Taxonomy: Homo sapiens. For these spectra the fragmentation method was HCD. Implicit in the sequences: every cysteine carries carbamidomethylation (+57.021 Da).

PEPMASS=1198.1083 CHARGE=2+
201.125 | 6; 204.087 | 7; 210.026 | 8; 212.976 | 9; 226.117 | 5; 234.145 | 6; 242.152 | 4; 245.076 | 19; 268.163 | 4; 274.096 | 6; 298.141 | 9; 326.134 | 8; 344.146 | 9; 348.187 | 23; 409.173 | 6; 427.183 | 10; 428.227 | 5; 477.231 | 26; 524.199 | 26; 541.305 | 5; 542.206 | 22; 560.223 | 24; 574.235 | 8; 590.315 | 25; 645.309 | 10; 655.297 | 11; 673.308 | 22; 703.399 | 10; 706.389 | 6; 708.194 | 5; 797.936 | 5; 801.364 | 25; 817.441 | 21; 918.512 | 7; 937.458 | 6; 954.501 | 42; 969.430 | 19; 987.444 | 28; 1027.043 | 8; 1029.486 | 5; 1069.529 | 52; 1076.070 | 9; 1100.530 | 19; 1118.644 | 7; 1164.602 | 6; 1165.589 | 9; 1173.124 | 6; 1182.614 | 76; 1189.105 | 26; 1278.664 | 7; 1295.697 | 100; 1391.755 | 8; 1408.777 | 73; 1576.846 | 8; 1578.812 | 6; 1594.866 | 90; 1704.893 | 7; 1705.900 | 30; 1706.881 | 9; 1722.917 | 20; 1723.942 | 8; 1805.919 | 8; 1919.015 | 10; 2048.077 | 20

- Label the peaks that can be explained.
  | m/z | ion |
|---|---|
| 234.145 | y2 |
| 348.187 | y3 |
| 477.231 | y4 |
| 590.315 | y5 |
| 703.399 | y6 |
| 817.441 | y7 |
| 954.501 | y8 |
| 1069.529 | y9 |
| 1182.614 | y10 |
| 1295.697 | y11 |
| 1408.777 | y12 |
| 1594.866 | y13 |
| 797.936 | y13++ |
| 1722.917 | y14 |
| 918.512 | y15++ |
| 1076.070 | y18++ |
| 245.076 | b2 |
| 344.146 | b3 |
| 560.223 | b5 |
| 673.308 | b6 |
| 801.364 | b7 |
| 987.444 | b8 |
| 1100.530 | b9 |
| 1805.919 | b15 |
| 1919.015 | b16 |
| 1164.602 | y10-H2O |
| 1165.589 | y10-NH3 |
| 1278.664 | y11-NH3 |
| 1391.755 | y12-NH3 |
| 1576.846 | y13-H2O |
| 1704.893 | y14-H2O |
| 1705.900 | y14-NH3 |
| 326.134 | b3-H2O |
| 427.183 | b4-H2O |
| 542.206 | b5-H2O |
| 655.297 | b6-H2O |
| 969.430 | b8-H2O |
| 645.309 | a6 |
| 1189.105 | p-H2O++ |
| 201.125 | internal-VT |
| 242.152 | internal-LQ |
| 428.227 | internal-LQW |

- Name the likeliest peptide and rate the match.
  #1 EN(+0.98)VTDLQWLILDHNLLENSK (near certain)

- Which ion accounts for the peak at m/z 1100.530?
  The peak at m/z 1100.530 comes from b9, that is, the first 9 residues (ENVTDLQWL), charge 1+.